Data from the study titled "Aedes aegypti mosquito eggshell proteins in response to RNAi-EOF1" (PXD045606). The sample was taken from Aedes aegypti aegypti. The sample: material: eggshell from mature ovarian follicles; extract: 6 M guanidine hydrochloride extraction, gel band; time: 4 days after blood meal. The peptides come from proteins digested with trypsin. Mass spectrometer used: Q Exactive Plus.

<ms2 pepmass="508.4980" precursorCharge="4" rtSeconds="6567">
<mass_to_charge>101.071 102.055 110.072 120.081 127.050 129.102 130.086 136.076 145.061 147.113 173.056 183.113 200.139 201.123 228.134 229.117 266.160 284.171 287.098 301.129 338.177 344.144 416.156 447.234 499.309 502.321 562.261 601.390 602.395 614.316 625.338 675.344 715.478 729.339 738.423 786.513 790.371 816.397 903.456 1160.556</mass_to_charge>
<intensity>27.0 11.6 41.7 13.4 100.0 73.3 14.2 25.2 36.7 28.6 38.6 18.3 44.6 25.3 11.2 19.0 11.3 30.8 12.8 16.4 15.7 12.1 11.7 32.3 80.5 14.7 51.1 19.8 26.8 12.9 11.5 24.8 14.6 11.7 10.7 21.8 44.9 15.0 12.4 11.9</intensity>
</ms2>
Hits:
1. GDNLDDLKQELDIDYHK (very high)
Mods: none
Elemental formula: C87H135N23O33
Error: +1.8 ppm
Bonds covered: 11 of 16
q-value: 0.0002
Observed mass: 2029.963 Da
Peak identities:
147.11: y1
284.17: y2
447.23: y3
562.26: y4
675.34: y5
338.18: y5++
790.37: y6
903.46: y7
1160.56: y9
816.40: y13++
173.06: b2
287.10: b3
129.10: y1-H2O
130.09: y1-NH3
266.16: y2-H2O
145.06: a2
200.14: NL-CO internal
201.12: LD-CO internal
228.13: NL internal
229.12: LD internal
301.13: YH internal
344.14: LDD internal
416.16: DYH internal
101.07: immonium Q
102.06: immonium E
110.07: immonium H
136.08: immonium Y